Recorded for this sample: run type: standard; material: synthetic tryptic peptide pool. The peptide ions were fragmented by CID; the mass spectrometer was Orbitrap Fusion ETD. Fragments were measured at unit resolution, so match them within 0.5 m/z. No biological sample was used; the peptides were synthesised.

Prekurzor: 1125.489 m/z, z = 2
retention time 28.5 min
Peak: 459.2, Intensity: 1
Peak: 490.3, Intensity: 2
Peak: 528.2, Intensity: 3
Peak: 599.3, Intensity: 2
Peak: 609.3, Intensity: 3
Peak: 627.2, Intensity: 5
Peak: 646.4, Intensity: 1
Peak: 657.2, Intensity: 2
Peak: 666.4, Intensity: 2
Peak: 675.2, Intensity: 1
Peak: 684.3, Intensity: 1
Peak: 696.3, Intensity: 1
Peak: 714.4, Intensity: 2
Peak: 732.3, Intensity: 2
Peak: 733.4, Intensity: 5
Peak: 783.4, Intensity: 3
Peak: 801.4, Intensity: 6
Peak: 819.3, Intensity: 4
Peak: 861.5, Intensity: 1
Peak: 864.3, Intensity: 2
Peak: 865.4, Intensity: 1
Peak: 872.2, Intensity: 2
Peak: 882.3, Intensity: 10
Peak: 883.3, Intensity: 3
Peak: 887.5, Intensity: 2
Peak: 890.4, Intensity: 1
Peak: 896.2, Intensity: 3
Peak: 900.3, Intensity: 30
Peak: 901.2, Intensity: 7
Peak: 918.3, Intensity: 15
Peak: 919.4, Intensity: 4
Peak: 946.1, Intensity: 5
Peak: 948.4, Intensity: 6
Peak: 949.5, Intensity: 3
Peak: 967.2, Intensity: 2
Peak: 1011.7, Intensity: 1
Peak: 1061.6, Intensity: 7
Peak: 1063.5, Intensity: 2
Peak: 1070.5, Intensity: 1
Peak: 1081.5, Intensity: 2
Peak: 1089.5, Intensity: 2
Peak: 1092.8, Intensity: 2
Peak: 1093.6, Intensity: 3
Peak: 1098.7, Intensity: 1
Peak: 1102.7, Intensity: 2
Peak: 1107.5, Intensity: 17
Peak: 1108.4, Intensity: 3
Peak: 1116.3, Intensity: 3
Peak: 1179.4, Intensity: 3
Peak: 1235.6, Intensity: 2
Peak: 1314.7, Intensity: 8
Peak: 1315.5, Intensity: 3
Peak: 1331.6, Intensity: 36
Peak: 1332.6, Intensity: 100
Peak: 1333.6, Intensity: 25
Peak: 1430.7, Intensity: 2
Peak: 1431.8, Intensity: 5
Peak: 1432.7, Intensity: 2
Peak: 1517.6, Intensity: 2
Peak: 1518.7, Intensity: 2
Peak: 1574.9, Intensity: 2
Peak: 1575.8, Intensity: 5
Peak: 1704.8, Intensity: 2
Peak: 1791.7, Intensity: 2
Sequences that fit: {"DEDVSEGSVPN[Deamidated]GDSQSGVDSLR": 0.95}
Molecular formula: C88H140N26O43; Share of listed intensity explained: 62%; Backbone bonds with an ion: 10 of 21
Peak assignments: 459.2: b4 | 528.2: b5-H2O | 609.3: y12-H2O++ | 657.2: b6-H2O | 675.2: b6 | 732.3: b7 | 733.4: y7 | 801.4: b8-H2O | 819.3: b8 | 900.3: b9-H2O | 901.2: b9-H2O isotope | 918.3: b9 | 919.4: b9 isotope | 946.1: y19++ | 948.4: y9 | 949.5: y9 isotope | 1063.5: y10 | 1235.6: y12 | 1314.7: y13-H2O | 1332.6: y13 | 1333.6: y13 isotope | 1517.6: b15 | 1518.7: y15 | 1575.8: y16